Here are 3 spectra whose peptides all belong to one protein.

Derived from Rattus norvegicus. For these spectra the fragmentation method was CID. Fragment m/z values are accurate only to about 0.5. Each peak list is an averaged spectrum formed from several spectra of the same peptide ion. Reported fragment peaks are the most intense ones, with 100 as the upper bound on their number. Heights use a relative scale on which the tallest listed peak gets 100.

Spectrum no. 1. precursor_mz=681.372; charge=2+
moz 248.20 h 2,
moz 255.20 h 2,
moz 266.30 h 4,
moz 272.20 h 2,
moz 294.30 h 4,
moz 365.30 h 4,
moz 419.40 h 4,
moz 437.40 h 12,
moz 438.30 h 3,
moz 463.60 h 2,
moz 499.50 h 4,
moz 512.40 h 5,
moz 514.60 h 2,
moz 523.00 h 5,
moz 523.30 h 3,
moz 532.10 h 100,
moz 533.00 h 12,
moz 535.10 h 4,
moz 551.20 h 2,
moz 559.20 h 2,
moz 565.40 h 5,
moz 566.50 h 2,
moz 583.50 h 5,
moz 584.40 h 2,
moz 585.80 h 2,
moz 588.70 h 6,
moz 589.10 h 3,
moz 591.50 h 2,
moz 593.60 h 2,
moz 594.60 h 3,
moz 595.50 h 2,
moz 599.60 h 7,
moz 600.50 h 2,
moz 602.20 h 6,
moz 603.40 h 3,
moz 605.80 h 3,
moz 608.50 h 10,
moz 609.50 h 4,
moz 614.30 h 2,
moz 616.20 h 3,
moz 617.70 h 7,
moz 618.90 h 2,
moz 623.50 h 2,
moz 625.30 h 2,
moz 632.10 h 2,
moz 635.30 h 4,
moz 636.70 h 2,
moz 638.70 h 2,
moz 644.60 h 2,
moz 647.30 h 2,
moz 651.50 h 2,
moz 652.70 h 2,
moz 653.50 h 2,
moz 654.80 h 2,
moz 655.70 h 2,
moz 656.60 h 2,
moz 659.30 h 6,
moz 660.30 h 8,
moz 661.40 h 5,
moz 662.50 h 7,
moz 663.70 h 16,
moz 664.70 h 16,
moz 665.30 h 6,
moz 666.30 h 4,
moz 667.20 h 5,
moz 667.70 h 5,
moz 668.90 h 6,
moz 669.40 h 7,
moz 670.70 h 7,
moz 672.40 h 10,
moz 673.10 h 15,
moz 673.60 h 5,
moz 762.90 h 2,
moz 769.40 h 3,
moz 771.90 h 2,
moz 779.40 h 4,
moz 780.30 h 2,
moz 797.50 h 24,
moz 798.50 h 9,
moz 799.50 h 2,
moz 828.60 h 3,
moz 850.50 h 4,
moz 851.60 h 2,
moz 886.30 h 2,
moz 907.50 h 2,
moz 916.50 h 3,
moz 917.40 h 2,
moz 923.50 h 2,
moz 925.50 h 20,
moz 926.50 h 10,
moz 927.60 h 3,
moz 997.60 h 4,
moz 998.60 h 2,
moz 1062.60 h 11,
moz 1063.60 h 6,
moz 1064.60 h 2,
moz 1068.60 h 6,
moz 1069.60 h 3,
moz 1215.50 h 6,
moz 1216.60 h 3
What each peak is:
m/z 272.20: a2+
m/z 294.30: y2+
m/z 365.30: y3+
m/z 437.40: b3+
m/z 438.30: b3+ M+1
m/z 512.40: y4+
m/z 532.10: y9++
m/z 565.40: b4+
m/z 566.50: b4+ M+1
m/z 608.50: b10++
m/z 672.40: precursor-H2O++
m/z 797.50: y7+
m/z 798.50: y7+ M+1
m/z 850.50: b7+
m/z 851.60: b7+ M+1
m/z 907.50: y8-H2O+
m/z 925.50: y8+
m/z 926.50: y8+ M+1
m/z 997.60: b8+
m/z 998.60: b8+ M+1
m/z 1062.60: y9+
m/z 1063.60: y9+ M+1
m/z 1068.60: b9+
m/z 1069.60: b9+ M+1
Putative IDs:
* WLHKDVAFAFK [99%]

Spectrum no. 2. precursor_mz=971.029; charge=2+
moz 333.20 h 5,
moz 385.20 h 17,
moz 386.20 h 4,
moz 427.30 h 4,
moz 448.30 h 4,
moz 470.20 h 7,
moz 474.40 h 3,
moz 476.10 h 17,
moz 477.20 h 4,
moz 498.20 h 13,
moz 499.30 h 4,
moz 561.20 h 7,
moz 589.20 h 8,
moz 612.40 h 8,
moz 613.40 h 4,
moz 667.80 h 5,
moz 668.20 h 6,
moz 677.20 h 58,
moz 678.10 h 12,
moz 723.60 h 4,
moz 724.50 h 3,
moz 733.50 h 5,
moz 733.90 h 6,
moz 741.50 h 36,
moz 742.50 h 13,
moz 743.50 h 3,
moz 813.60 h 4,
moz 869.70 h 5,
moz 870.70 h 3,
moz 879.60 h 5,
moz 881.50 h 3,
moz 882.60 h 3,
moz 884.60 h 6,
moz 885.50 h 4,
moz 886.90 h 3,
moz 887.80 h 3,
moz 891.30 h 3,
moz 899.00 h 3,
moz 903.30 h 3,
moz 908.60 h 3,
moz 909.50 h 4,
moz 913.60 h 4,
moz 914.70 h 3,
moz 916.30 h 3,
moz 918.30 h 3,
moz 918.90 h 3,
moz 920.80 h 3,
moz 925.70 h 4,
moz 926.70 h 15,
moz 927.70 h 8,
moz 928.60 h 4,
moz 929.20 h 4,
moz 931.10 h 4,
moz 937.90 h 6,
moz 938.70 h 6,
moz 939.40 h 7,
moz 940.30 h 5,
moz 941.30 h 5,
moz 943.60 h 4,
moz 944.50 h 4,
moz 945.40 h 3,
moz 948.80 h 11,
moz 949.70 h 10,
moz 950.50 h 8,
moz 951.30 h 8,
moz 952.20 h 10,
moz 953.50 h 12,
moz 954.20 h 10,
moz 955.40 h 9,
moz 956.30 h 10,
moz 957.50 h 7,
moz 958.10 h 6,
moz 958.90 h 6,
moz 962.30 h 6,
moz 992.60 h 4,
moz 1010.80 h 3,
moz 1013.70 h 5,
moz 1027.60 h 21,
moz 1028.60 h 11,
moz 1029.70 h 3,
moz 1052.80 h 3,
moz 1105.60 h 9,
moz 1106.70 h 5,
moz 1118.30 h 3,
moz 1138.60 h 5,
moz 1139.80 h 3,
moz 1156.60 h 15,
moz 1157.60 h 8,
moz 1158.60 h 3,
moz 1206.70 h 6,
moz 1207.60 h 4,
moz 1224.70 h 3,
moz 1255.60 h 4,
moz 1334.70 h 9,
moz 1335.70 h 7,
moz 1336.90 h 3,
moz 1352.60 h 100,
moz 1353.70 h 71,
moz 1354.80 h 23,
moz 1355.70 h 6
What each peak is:
m/z 474.40: y4+
m/z 476.10: b4+
m/z 477.20: b4+ M+1
m/z 561.20: a5+
m/z 589.20: b5+
m/z 668.20: b6-H2O+
m/z 677.20: y13++
m/z 741.50: y7+
m/z 742.50: y7+ M+1
m/z 869.70: y8+
m/z 870.70: y8+ M+1
m/z 908.60: y9-H2O+
m/z 909.50: y9-NH3+
m/z 926.70: y9+
m/z 927.70: y9+ M+1
m/z 1027.60: y10+
m/z 1028.60: y10+ M+1
m/z 1138.60: y11-H2O+
m/z 1156.60: y11+
m/z 1157.60: y11+ M+1
m/z 1334.70: y13-H2O+
m/z 1352.60: y13+
m/z 1353.70: y13+ M+1
Putative IDs:
* Q[Gln->pyro-Glu]GFC[Carbamidomethyl]IPVETGKPGLLLTK [99%]

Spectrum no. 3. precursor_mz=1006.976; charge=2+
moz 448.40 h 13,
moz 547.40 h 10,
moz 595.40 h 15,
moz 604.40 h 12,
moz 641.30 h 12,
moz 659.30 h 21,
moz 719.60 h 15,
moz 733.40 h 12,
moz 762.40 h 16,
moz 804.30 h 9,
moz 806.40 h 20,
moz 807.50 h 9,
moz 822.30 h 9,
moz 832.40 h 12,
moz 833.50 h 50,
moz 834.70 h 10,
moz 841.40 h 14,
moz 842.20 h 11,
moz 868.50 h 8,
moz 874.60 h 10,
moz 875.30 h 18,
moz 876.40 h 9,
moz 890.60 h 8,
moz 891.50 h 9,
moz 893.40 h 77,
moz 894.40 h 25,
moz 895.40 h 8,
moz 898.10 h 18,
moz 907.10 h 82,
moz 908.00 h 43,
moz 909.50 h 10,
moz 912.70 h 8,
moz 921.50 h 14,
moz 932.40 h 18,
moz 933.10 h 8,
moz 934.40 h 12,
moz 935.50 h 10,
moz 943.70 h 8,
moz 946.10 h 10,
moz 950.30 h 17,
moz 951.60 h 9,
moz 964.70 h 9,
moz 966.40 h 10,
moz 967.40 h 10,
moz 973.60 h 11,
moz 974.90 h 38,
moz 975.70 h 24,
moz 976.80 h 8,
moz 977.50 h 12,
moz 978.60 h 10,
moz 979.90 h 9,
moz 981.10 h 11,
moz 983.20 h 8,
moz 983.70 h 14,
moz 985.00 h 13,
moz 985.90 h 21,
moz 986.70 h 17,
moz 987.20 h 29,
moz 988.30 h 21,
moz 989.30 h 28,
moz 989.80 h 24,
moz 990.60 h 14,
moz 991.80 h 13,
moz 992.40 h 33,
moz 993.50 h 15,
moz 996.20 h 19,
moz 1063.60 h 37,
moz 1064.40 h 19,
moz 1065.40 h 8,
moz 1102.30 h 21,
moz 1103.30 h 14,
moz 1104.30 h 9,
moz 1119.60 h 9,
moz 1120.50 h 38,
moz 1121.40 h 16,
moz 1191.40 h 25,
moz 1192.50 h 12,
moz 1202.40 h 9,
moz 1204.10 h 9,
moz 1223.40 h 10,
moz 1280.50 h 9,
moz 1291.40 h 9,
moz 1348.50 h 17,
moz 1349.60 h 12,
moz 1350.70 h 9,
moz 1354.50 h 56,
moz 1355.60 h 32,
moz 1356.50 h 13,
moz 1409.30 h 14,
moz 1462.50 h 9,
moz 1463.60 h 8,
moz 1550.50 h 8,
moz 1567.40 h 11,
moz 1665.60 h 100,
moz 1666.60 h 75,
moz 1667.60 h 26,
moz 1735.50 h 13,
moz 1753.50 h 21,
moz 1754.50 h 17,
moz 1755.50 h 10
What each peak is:
m/z 547.40: y4+
m/z 604.40: y5+
m/z 641.30: b6-H2O+
m/z 659.30: b6+
m/z 733.40: y6+
m/z 804.30: b7-H2O+
m/z 822.30: b7+
m/z 833.50: y14++
m/z 875.30: y7-H2O+
m/z 876.40: y7-H2O+ M+1
m/z 893.40: y7+
m/z 894.40: y7+ M+1
m/z 907.10: y15++
m/z 950.30: b8+
m/z 992.40: y8+
m/z 993.50: y8+ M+1
m/z 1063.60: y9+
m/z 1064.40: y9+ M+1
m/z 1120.50: b10+
m/z 1121.40: b10+ M+1
m/z 1191.40: y10+
m/z 1192.50: y10+ M+1
m/z 1280.50: b11+
m/z 1354.50: y11+
m/z 1355.60: y11+ M+1
m/z 1567.40: b14+
m/z 1665.60: y14+
m/z 1666.60: y14+ M+1
m/z 1753.50: b15+
m/z 1754.50: b15+ M+1
Putative IDs:
* SLM[Oxidation]PDVYQAVC[Carbamidomethyl]EGTWKL [99%]

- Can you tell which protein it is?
  Long-chain fatty acid transport protein 5 (Slc27a5, Q9ES38).

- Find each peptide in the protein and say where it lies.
  WLHKDVAFAFK (86-96), QGFCIPVETGKPGLLLTK (481-498), SLMPDVYQAVCEGTWKL (674-690).

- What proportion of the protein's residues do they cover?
  The coverage comes to 46 of 690 residues, or 7%.